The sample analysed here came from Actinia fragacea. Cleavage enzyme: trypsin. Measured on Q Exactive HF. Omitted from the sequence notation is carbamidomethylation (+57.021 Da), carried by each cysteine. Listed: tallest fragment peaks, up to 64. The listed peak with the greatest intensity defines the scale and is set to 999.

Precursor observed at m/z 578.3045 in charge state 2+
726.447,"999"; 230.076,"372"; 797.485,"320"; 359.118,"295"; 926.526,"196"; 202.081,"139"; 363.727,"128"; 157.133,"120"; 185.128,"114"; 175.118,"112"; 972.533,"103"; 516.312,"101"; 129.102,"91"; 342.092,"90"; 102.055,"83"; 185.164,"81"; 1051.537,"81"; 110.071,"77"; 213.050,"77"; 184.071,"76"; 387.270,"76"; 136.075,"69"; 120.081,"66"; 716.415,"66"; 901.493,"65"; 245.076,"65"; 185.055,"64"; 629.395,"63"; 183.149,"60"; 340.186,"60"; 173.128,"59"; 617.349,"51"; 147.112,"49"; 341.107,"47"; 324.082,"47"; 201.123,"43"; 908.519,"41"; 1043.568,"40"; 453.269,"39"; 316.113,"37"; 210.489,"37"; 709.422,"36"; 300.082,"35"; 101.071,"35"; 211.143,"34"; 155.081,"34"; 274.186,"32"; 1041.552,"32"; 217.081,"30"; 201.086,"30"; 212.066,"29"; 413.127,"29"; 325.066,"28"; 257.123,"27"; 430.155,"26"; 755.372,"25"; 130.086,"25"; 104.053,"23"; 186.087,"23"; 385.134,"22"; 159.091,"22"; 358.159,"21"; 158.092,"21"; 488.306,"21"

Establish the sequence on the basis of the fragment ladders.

Since the precursor at m/z 578.3045 has charge 2+, its neutral mass is 1154.594 Da.

Reading the y ions from the C-terminus, with water plus a proton (19.018) as the start:
y1 175.118: +156.100 = R
y2 274.186: +99.068 = V
y3 387.270: +113.084 = L/I
y4 516.312: +129.042 = E
y5 629.395: +113.083 = L/I
y6 726.447: +97.052 = P
y7 797.485: +71.038 = A
y8 926.526: +129.041 = E
y9 1041.552: +115.026 = D
From the last y ion to the whole peptide (MH+): 114.05 = N

b series from the N-terminal end, starting value H+ (1.007):
b2 230.076: +229.069 = possibly D + N
b3 359.118: +129.042 = E
b4 430.155: +71.037 = A

The peptide assignment is NDEAPIEIVR, for which the calculated mass is 1154.593 Da. Caveat: nothing in these steps tells L from I.

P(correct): 99%
Explained peaks: 102.055 (E immonium) | 158.092 (y1-NH3) | 175.118 (y1) | 183.149 (internal PI-CO) | 201.086 (internal EA) | 202.081 (a2) | 211.143 (internal PI) | 212.066 (b2-H2O) | 213.050 (b2-NH3) | 217.081 (internal DE-CO) | 230.076 (b2) | 245.076 (internal DE) | 274.186 (y2) | 316.113 (internal DEA) | 340.186 (internal PIE) | 341.107 (b3-H2O) | 342.092 (b3-NH3) | 359.118 (b3) | 363.727 (y6++) | 387.270 (y3) | 413.127 (b4-NH3) | 430.155 (b4) | 453.269 (internal PIEI) | 516.312 (y4) | 629.395 (y5) | 709.422 (y6-NH3) | 726.447 (y6) | 797.485 (y7) | 908.519 (y8-H2O) | 926.526 (y8) | 1041.552 (y9)